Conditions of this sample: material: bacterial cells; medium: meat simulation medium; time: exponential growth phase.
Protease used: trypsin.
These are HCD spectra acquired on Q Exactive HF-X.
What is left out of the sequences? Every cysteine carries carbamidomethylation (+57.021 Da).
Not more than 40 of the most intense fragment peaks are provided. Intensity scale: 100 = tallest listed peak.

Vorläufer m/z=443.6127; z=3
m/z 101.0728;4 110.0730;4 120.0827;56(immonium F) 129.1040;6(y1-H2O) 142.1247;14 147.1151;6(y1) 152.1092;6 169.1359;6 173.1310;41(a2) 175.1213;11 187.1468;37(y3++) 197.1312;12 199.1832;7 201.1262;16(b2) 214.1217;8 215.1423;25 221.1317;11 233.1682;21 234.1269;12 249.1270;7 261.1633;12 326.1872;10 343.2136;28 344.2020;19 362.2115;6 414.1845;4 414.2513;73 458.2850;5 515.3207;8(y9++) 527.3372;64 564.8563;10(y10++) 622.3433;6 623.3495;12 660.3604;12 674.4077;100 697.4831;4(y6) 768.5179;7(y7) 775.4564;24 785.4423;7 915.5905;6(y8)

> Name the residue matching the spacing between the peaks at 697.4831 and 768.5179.
For a gap of 71.0348, the match is alanine (A), with residue mass 71.0371.

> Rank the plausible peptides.
TVVNFAARPLLK, probability 99%

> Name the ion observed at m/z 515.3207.
m/z 515.3207 is assigned as y9++, that is, the last 9 residues (NFAARPLLK), charge 2+.

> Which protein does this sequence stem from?
Nicotinate phosphoribosyltransferase (CKN69_00225, A0A2R7ZXR6, Carnobacterium divergens), residues 407 to 418; number of other genes with the same peptide: 1.